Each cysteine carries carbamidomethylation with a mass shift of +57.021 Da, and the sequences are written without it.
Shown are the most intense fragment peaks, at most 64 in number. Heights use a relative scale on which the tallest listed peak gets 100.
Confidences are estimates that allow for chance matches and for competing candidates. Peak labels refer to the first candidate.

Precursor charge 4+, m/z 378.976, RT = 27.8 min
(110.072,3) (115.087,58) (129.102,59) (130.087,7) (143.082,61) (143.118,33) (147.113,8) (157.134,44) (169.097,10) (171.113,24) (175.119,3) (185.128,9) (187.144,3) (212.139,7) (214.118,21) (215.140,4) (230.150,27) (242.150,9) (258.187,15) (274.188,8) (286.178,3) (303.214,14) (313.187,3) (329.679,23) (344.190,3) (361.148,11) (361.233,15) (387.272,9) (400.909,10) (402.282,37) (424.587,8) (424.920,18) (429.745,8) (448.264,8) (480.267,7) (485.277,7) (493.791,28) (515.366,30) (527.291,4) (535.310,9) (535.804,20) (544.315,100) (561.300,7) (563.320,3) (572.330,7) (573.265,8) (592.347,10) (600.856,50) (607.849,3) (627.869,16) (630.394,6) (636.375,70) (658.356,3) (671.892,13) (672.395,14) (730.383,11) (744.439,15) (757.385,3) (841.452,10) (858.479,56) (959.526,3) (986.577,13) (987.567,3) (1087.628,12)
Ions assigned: 147.113 [y1 +K], 303.214 [y2 +R], 402.282 [y3 +V], 515.366 [y4 +L], 258.187 [y4^2+], 630.394 [y5 +D], 744.439 [y6 +N], 858.479 [y7 +N], 429.745 [y7^2+], 986.577 [y8 +K], 493.791 [y8^2+], 1087.628 [y9 +T], 544.315 [y9^2+], 600.856 [y10^2+ +I], 400.909 [y10^3+], 636.375 [y11^2+ +A], 424.587 [y11^3+], 671.892 [y12^2+ +A], 448.264 [y12^3+], 171.113 [b2 +VA], 242.150 [b3 +A], 313.187 [b4 +A], 129.102 [y1-H2O], 130.087 [y1-NH3], 841.452 [y7-NH3], 485.277 [y8-NH3^2+], 535.310 [y9-H2O^2+], 535.804 [y9-NH3^2+], 592.347 [y10-NH3^2+], 143.118 [a2], 115.087 [internal AA-CO], 143.082 [internal AA], 157.134 [internal AI-CO], 185.128 [internal AI], 187.144 [internal IT-CO], 212.139 [internal TK-H2O], 214.118 [internal AAA], 215.140 [internal IT], 230.150 [internal TK], 286.178 [internal AIT], 344.190 [internal TKN], 672.395 [y12^2+ isotope]
Suggested sequence: VAAAITKNNDLVRK (99%)
Modified residues: none
Calculated monoisotopic mass: 1511.8784 Da
Matched intensity: 84%
Bond coverage: 12 of 13
Protein: Tropomodulin-2 (TMOD2, Q9NZR1)
Position in protein: 330-343
Observed mass: 1511.875 Da
Residues whose order the peaks leave open: V1-A2

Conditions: The sample originates from Homo sapiens. Proteins were subjected to digestion with trypsin. Fragmentation type: HCD.